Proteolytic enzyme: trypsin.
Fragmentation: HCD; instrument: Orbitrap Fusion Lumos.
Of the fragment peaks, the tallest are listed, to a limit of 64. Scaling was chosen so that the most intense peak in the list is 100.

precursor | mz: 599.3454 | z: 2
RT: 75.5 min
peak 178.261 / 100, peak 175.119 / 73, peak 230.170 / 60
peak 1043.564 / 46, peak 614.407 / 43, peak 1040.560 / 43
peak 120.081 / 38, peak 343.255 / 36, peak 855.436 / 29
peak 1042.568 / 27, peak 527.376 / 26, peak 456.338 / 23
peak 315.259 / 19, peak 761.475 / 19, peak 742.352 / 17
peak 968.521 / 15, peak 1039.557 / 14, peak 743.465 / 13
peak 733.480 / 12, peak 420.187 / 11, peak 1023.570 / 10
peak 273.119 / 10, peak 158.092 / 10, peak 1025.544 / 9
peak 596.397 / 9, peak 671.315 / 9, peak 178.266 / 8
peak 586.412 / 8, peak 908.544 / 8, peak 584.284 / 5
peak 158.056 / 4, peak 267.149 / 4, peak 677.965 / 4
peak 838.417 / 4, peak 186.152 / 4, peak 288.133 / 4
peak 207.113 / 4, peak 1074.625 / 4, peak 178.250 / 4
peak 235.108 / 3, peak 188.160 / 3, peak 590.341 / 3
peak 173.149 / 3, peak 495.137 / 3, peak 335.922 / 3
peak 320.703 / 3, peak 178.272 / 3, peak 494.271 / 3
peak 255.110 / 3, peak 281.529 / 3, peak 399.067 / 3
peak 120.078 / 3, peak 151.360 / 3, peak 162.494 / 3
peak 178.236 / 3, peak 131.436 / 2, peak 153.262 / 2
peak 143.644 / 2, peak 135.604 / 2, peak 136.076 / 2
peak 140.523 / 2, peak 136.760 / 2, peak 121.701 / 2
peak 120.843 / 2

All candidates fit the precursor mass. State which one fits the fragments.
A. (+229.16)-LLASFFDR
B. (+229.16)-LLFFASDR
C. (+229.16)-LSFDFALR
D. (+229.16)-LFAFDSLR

Option A. Match counts for b and y ions: 12 for A, 7 for B, 4 for C and 4 for D.

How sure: confident
Peak identities: 120.08 = imm F | 158.09 = y_1-NH3 | 175.12 = y_1 | 207.11 = int SF-CO | 230.17 = intact tag | 235.11 = int SF | 273.12 = y_2-NH3 | 315.26 = a_1 | 343.26 = b_1 | 420.19 = y_3-NH3 | 456.34 = b_2 | 527.38 = b_3 | 584.28 = y_4 | 586.41 = a_4 | 590.34 = p-H2O++ | 596.40 = b_4-H2O | 614.41 = b_4 | 671.32 = y_5 | 733.48 = a_5 | 742.35 = y_6 | 743.47 = b_5-H2O | 761.48 = b_5 | 838.42 = y_7-NH3 | 855.44 = y_7 | 908.54 = b_6 | 1023.57 = b_7